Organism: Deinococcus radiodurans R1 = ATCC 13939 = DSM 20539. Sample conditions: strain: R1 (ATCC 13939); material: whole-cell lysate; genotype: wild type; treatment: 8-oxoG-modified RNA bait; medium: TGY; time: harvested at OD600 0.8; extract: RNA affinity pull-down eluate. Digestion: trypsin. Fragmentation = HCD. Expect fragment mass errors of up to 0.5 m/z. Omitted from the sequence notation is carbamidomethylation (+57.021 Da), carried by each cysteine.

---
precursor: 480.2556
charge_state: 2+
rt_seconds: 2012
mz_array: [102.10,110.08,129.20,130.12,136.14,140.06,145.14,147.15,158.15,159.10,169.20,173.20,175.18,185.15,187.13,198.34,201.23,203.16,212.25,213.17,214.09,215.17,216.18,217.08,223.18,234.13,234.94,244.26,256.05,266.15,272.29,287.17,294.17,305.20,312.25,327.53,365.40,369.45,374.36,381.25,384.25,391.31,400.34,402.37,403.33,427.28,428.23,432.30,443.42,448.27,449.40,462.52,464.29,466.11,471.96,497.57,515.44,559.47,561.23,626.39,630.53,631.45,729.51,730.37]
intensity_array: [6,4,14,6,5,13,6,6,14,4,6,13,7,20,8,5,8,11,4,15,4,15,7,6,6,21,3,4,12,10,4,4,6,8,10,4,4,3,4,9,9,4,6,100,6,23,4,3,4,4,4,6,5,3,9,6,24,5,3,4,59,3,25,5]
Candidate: ETVDIPASK
Estimated confidence: 99%
PTMs: none | Mass error: -0.5 ppm | Cleavages seen: 7 of 8 | Protein: Small ribosomal subunit protein uS8 (rpsH, Q9RSL4) | Position in protein: 22-30 | Organism: Deinococcus radiodurans | Observed mass: 958.497 Da | Residues whose order the peaks leave open: E1-T2
Ion assignments:
y1	147.15
y2	234.13
y3	305.20
y4	402.37
y5	515.44
y6	630.53
y7	729.51
y1-H2O	129.20
y4-H2O	384.25
b2-H2O	213.17
b3-H2O	312.25
b4-H2O	427.28
a1	102.10
a2	203.16
y4 isotope	403.33
b4-H2O isotope	428.23
y6 isotope	631.45
y7 isotope	730.37